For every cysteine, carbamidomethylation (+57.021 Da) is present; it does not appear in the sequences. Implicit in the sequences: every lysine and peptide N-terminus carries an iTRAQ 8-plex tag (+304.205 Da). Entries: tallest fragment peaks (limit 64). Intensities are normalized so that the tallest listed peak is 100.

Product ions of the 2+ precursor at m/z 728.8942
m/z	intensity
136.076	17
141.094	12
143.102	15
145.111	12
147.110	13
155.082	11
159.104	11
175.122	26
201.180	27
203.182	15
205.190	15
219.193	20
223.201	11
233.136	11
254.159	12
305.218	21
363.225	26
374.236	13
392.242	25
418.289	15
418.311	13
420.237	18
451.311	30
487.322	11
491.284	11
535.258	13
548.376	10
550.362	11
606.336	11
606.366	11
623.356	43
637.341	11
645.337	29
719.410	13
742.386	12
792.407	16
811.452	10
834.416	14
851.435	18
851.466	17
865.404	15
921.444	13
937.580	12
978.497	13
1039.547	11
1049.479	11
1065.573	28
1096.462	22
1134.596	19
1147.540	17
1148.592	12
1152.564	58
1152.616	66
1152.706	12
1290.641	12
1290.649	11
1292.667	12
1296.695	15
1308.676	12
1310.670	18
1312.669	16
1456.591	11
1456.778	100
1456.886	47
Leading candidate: SVDLDSFTIR
Confidence: 90%
Modified residues: only the fixed ones; Mass error: -9.4 ppm; Source protein: CD2 associated protein (CD2AP, A0ABI7XTI8); Protein positions: 529-538; Organism: Felis catus; Neutral mass: 1455.774 Da; Residues whose order the peaks leave open: V2-D3, S6-I9
Marked peaks: y1 at 175.122, b1 at 392.242, b3 at 606.336, y5 at 623.356, b4 at 719.410, y7 at 851.466, y9 at 1065.573

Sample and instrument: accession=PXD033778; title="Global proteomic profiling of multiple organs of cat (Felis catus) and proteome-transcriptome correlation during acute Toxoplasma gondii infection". The sample was obtained from Felis catus. Recorded for this sample: time: 7 days post-infection. The protease used was trypsin. Acquisition was done on TripleTOF 5600.